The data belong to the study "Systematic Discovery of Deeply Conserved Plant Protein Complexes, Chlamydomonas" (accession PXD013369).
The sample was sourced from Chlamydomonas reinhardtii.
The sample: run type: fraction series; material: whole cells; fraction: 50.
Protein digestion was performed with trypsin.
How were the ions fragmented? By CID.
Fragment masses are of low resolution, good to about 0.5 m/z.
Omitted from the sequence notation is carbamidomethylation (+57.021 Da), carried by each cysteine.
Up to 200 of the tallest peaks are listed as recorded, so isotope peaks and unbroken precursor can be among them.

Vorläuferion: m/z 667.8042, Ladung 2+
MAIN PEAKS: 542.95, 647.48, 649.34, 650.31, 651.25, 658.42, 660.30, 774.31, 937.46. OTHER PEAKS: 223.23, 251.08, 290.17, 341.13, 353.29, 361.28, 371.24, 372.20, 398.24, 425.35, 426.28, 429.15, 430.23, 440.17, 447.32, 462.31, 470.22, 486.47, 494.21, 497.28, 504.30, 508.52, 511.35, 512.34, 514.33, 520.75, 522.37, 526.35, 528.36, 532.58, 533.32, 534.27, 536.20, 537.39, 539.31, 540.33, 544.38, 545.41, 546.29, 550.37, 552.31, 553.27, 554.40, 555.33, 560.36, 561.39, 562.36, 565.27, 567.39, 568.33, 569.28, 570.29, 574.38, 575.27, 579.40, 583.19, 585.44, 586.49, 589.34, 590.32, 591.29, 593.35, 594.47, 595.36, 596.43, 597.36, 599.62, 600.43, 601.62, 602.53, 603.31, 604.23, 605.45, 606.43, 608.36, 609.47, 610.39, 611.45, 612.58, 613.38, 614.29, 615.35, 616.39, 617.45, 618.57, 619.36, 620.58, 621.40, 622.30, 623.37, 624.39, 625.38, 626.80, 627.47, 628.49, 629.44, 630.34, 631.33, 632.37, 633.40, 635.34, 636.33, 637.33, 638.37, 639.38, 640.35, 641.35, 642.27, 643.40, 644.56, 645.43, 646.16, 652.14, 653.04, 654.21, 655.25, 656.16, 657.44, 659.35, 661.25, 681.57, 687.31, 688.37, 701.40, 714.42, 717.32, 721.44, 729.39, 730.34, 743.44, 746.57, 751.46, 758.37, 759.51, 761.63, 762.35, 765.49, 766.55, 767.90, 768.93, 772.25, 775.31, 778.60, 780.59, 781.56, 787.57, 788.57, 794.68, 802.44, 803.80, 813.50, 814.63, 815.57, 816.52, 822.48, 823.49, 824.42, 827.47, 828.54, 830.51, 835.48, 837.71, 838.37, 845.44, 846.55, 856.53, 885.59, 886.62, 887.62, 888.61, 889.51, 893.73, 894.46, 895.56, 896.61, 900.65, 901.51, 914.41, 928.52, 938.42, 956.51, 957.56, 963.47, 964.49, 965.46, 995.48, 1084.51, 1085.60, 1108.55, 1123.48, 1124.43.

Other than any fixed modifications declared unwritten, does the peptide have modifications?
No, nothing to report.

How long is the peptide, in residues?
It contains 11 residues.

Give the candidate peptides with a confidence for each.
SYFYNPTTGER
Conf.: confident, 99%

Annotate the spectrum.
{"251.08": "b2+", "361.28": "y3+", "398.24": "b3+", "462.31": "y4+", "542.95": "y9++", "660.30": "y6+", "661.25": "y6+ isotope", "774.31": "y7+", "775.31": "y7+ isotope", "937.46": "y8+", "938.42": "y8+ isotope", "1084.51": "y9+", "1085.60": "y9+ isotope"}

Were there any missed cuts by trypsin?
Zero.

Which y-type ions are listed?
y3, y4, y6, y7, y8 and y9.

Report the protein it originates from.
Polyglutamine-binding protein 1 (CHLRE_12g527600v5, A0A2K3D4K7), residues 337 to 347.